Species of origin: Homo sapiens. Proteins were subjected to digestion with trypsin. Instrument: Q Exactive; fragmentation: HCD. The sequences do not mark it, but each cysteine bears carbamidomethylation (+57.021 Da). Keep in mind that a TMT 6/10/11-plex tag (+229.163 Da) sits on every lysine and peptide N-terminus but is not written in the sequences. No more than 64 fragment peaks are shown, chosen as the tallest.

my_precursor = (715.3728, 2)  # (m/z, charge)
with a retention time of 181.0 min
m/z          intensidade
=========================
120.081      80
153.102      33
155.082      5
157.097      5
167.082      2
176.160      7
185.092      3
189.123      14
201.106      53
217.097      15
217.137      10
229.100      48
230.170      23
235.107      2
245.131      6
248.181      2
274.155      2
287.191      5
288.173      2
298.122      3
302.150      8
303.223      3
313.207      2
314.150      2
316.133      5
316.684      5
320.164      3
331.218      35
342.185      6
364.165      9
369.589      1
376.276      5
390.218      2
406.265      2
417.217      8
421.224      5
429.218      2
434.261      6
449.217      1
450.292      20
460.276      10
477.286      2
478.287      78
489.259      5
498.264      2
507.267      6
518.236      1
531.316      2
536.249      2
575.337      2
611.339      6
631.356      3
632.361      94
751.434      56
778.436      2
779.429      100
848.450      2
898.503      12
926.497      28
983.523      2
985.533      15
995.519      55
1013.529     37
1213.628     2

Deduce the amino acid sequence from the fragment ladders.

Precursor m/z 715.3728 at 2+ works out to 1428.731 Da neutral mass.

We read the y series from the C-terminus, starting from water plus a proton (19.018):
y2 189.123: +170.105 = a gap (could be A + V, or G + L/I, in either order)
y3 320.164: +131.041 = M
y4 417.217: +97.053 = P
Remaining mass between the last y ion and MH+: 1012.52 = a stretch that the mass alone does not identify

The b series goes from the N-terminus, and its starting value is a proton (1.007):
b1 331.218: +330.211 = T with the terminal +229.16
b2 478.287: +147.069 = F
b3 575.337: +97.050 = P
b4 632.361: +57.024 = G
b5 779.429: +147.068 = F
b6 926.497: +147.068 = F
b7 1013.529: +87.032 = S

So far the sequence reads TFPGFFSPM<gap 170.105>, with masses in place of the unread parts.

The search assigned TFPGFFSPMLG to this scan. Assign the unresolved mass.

LG accounts for the 170.105 gap (calc. 170.106).
The peptide's calculated mass is 1428.731 Da.

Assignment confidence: 99%
Labelled peaks: 189.123 y2 | 320.164 y3 | 417.217 y4 | 331.218 b1 | 478.287 b2 | 575.337 b3 | 632.361 b4 | 779.429 b5 | 926.497 b6 | 1013.529 b7 | 460.276 b2-H2O | 995.519 b7-H2O | 303.223 a1 | 450.292 a2 | 751.434 a5 | 898.503 a6 | 985.533 a7 | 155.082 int PG | 157.097 int SP-CO | 167.082 int SP-H2O | 185.092 int SP | 201.106 int PM-CO | 217.097 int FS-H2O | 217.137 int ML-CO | 229.100 int PM | 235.107 int FS | 245.131 int ML | 298.122 int SPM-H2O | 302.150 int FPG | 316.133 int SPM | 342.185 int PML | 429.218 int SPML | 449.217 int FPGF | 536.249 int PGFFS | 120.081 imm(F) | 230.170 whole tag